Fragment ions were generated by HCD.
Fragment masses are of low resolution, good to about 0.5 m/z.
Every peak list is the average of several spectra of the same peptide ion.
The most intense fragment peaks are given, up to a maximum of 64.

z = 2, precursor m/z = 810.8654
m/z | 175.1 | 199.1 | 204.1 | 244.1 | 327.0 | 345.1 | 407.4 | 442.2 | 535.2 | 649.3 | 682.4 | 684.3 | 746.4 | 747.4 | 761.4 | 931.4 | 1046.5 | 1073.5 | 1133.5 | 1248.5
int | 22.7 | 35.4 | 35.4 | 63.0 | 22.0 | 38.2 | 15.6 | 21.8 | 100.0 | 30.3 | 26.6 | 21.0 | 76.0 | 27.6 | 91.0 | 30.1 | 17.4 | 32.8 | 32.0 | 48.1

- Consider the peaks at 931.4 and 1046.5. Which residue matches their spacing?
  A difference of 115.1 is observed; it matches aspartate (D), residue mass 115.0.

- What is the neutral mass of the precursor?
  The m/z less the proton mass (1.00728), all multiplied by 2, is 1619.716 Da.

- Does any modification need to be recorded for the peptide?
  The answer is no.

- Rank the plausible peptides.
  DAGEDSDAVIISEDGK
Posterior probability: 99%

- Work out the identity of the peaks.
  m/z 204.1: y2
m/z 244.1: b3
m/z 345.1: a4
m/z 535.2: y5
m/z 761.4: y7
m/z 931.4: y9
m/z 1046.5: y10
m/z 1133.5: y11
m/z 1248.5: y12

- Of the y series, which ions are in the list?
  y2, y5, y7, y9, y10, y11 and y12.

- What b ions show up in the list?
  b3.

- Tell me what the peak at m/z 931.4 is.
  That's y9 at m/z 931.4, in other words the last 9 residues (AVIISEDGK), charge 1+.